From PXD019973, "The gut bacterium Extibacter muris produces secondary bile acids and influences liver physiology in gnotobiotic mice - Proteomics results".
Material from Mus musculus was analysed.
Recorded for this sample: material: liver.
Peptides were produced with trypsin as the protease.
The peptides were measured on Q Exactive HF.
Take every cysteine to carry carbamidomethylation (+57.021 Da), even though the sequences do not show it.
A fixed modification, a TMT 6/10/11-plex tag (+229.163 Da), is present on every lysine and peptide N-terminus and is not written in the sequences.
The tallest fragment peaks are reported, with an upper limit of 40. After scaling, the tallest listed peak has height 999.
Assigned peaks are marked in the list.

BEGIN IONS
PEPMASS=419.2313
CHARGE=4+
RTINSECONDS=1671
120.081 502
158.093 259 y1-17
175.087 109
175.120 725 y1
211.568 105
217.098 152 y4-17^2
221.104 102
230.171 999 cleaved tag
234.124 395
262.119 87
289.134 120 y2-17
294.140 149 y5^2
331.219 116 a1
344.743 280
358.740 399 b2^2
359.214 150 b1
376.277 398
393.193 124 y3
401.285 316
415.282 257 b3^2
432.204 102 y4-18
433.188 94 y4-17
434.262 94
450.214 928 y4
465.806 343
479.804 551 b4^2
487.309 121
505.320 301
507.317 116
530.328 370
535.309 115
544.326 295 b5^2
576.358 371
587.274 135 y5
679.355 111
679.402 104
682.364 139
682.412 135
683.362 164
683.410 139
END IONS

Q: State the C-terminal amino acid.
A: Arginine, written R.

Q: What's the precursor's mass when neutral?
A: By the relation M = (m/z − 1.00728) × 4, M is 1672.896 Da.

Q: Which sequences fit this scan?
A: EKIEEHGSMR
Confidence: very strong, 99%

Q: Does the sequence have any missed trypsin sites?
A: 1, after K2.

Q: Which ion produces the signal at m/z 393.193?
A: Identity of m/z 393.193: y3 - the last 3 residues (SMR), charge 1+.